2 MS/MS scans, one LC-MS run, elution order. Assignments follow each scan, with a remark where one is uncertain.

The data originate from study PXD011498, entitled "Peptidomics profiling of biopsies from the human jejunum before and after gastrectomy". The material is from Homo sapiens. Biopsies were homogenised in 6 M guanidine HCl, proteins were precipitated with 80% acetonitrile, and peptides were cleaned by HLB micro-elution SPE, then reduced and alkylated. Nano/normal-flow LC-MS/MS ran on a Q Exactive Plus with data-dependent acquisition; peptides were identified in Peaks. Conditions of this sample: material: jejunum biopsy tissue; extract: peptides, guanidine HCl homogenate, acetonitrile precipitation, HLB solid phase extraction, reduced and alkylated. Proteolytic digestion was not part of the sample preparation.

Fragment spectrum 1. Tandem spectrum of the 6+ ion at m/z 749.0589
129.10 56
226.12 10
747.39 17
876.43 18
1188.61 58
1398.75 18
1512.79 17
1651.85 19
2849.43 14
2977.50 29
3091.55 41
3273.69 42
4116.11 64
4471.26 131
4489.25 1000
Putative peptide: no reliable match

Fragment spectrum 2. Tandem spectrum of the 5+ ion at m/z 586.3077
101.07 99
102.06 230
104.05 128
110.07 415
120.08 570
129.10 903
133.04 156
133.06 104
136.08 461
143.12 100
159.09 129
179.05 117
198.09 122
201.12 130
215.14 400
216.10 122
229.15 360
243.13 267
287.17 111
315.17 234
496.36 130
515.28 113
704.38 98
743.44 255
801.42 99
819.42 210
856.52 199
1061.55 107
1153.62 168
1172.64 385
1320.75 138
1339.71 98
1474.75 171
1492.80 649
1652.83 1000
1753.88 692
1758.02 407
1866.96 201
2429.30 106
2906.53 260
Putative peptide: IEGDKLYLELTC[+57.0215]GDQVC[+57.0215]RQVFKKK
Conf.: 90%
Lower-ranked matches: nothing close
Monoisotopic mass: 2926.5045 Da; Protein match: Retinol-binding protein 2 (RBP2, P50120); Residues: 111-134; Order taken from the database: I1-E2, G3-Y7, L8-E9, G13-D14, Q15-K24
Fragment annotation: 1320.75 y10, 1492.80 y12 +GD, 1652.83 y13 +C[+57.0215], 1753.88 y14 +T, 1866.96 y15 +L, 243.13 b2 +IE, 819.42 b7, 1061.55 b9 +LE, 129.10 y1-H2O, 801.42 b7-H2O, 215.14 a2, 101.07 Imm-Q, 102.06 Imm-E, 120.08 Imm-F, 133.04 Imm-C(cam), 136.08 Imm-Y